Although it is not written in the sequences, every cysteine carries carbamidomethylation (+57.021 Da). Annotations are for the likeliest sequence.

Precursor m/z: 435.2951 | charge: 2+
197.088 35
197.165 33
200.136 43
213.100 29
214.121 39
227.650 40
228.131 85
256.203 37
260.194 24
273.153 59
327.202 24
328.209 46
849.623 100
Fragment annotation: none made
Possible peptides: no confident match

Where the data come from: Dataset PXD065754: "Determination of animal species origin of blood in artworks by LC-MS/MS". Conditions of this sample: extract: tryptic peptide digest. Protease for the digest: trypsin. MS used: timsTOF HT.